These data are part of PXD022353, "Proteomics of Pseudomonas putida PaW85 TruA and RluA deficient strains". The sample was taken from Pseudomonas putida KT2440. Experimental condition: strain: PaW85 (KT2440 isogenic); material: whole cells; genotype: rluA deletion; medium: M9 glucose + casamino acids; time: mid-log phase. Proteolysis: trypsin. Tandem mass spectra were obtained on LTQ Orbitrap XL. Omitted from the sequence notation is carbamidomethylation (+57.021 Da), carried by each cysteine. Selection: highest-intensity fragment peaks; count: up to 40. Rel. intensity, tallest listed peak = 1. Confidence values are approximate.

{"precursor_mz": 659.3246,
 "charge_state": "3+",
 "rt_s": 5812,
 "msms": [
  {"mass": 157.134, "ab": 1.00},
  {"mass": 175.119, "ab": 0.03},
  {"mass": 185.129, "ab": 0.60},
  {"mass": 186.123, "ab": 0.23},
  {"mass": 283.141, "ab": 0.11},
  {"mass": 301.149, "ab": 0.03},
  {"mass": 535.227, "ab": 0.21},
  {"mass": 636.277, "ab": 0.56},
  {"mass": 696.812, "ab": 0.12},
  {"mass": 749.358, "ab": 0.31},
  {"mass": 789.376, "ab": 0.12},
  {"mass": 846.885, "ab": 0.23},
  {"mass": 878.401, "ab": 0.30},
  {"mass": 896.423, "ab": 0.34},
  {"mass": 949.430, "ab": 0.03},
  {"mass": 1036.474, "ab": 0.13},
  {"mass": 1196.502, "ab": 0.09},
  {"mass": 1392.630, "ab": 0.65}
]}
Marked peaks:
175.119,y1 +R
535.227,y4 +CAE
636.277,y5 +T
749.358,y6 +I
878.401,y7 +E
949.430,y8 +A
1036.474,y9 +S
1196.502,y10 +C
1392.630,y12 +PV
696.812,y12(2+)
789.376,y14(2+) +GK
846.885,y15(2+) +D
896.423,y16(2+) +V
185.129,b2 +AL
157.134,a2
186.123,internal GK
301.149,internal DGK
Top hit: ALVDGKPVCSAEITCAER, confident, 99%
Calculated monoisotopic mass: 1974.9503 Da | Matched intensity: 98% | Backbone bonds with an ion: 12 of 17 | Source protein: 3-hydroxyacyl-[acyl-carrier-protein] dehydratase FabZ (fabZ, Q88MG9) | Location: 127-144 | Species: Pseudomonas putida | Neutral mass: 1974.952 Da | Order taken from the database: A1-L2, G5-K6, P7-V8, C15-E17